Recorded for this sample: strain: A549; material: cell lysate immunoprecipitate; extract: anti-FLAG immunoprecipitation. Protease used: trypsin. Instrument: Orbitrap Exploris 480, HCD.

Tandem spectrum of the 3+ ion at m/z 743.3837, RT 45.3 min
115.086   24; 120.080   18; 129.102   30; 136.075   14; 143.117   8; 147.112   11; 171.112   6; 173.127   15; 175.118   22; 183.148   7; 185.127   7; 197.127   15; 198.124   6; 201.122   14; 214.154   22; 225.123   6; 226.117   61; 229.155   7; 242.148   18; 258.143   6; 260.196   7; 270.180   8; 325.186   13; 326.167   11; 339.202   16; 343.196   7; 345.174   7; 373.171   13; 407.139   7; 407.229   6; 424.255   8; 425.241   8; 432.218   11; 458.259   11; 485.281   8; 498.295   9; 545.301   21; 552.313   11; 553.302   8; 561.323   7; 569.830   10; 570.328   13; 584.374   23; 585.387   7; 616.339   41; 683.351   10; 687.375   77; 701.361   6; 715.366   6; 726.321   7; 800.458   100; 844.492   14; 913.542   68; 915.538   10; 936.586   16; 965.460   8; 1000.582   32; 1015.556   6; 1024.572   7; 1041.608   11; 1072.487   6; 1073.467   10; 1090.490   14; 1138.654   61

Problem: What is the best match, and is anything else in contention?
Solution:
  QLTVQMM(+15.99)QNPQILAALQER - very strong

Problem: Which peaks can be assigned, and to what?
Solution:
175.118	y1
185.127	int. LA
198.124	int. PQ-CO
214.154	a2
225.123	b2-NH3
226.117	int. PQ
242.148	b2
325.186	b3-H2O
326.167	b3-NH3
339.202	int. PQI
343.196	b3
407.139	int. QMM(+15.99)
424.255	b4-H2O
425.241	b4-NH3
432.218	y3
545.301	y4
552.313	b5-H2O
569.830	y10^2
570.328	y10^2+i
616.339	y5
683.351	b6-H2O
687.375	y6
701.361	b6
800.458	y7
913.542	y8
1024.572	y9-NH3
1041.608	y9
1072.487	b9-H2O
1073.467	b9-NH3
1090.490	b9
1138.654	y10
Probably mixed in: LSDGIGVM(+15.99)LPQVLK (2+, m/z 743.42): y1 147.112, b2 201.122, y2 260.196, b4 373.171, y5 584.374, y7 844.492, y9 1000.582